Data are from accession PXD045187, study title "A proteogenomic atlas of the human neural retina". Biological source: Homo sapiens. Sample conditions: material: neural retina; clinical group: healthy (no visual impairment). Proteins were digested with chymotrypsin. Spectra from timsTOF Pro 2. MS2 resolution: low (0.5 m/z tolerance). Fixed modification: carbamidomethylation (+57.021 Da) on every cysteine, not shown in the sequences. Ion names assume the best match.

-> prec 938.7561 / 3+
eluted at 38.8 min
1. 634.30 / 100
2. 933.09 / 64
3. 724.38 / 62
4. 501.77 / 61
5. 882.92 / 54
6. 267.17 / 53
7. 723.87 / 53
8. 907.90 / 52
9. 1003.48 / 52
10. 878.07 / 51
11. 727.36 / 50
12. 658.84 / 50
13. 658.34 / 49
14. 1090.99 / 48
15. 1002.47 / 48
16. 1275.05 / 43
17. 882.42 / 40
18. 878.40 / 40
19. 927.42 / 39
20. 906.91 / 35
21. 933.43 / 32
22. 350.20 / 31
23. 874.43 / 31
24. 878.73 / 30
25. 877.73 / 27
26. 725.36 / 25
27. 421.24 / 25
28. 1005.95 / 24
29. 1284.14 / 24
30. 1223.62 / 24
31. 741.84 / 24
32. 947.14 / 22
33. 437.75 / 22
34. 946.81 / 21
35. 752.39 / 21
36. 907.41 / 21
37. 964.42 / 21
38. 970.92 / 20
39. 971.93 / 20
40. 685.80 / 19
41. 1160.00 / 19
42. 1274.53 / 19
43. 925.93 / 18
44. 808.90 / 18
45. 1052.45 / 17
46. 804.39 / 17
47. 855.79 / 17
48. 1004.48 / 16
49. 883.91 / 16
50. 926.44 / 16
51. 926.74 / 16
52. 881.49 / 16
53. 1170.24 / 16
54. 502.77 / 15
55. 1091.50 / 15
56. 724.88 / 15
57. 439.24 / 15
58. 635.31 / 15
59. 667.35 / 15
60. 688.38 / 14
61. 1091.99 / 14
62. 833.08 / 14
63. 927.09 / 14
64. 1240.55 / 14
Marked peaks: {"267.17": "y2 +TF", "634.30": "y5 +HET", "804.39": "y7 +GI", "964.42": "y8 +C", "906.91": "y16++", "970.92": "y17++ +Q", "727.36": "b6", "874.43": "b7 +F", "437.75": "b7++", "1002.47": "b8 +Q", "501.77": "b8++", "667.35": "b11++ +PSF", "723.87": "b12++ +L", "752.39": "b13++ +G", "882.42": "b15++ +ME", "925.93": "b16++ +S", "1005.95": "b17++ +C", "1090.99": "b19++ +GI", "1160.00": "b20++ +H", "1275.05": "b22++ +ET", "1240.55": "y22-H2O++", "808.90": "b14-H2O++", "933.09": "precursor-H2O+++", "635.31": "y5 13C"}
Best candidate: RCPEALFQPSFLGMESCGIHETTF
Probability: 0.99
Precursor error: -5.2 ppm; Intensity explained: 45%; Backbone bonds with an ion: 12 of 23; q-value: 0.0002; Observed mass: 2813.246 Da; Order not shown by the fragments: R1-L6, P9-F11, M14-E15, G18-I19, E21-T22, T23-F24